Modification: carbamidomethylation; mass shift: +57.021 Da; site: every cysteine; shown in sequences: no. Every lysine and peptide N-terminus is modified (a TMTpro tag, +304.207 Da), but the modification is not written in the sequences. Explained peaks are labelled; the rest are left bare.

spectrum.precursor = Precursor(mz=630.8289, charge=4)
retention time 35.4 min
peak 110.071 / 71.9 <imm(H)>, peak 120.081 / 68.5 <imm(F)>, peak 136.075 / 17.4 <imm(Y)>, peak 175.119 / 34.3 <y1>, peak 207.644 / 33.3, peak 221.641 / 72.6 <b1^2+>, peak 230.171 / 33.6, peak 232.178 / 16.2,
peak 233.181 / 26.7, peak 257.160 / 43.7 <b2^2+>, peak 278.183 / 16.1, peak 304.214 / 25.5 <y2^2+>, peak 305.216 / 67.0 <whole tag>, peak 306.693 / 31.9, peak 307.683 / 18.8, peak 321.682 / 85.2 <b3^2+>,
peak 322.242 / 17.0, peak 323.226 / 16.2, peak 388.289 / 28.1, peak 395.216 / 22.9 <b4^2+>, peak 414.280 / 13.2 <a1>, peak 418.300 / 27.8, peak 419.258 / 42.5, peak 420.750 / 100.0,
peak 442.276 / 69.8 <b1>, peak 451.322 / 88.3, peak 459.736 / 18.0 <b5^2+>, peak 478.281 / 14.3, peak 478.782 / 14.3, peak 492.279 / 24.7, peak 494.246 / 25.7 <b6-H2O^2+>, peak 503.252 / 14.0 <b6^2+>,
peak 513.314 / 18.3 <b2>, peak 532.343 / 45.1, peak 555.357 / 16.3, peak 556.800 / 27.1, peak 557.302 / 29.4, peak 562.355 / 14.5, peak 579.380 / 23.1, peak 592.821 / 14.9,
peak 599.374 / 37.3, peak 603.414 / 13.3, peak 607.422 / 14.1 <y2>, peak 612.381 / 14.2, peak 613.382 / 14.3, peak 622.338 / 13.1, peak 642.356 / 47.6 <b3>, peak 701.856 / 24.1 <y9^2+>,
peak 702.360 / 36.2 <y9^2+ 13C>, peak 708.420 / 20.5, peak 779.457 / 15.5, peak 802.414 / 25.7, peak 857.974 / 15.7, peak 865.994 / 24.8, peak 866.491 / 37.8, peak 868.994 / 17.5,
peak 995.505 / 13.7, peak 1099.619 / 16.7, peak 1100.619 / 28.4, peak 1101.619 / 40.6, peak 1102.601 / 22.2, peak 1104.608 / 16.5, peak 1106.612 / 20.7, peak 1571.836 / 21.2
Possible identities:
1. HAEFESLCAQYSADKR (secure, 99%)
Modified residues: only the fixed ones | Calculated mass: 2519.2724 Da | Error: +5.6 ppm | Cleavages seen: 9 of 15 | Taxon: Homo sapiens | Precursor neutral mass: 2519.286 Da | Residues the ladder does not order: C8-D14

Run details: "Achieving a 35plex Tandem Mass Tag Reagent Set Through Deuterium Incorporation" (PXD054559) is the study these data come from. This one is from Homo sapiens. Conditions of this sample: material: cells. The protease used was trypsin. Fragmentation technique: HCD.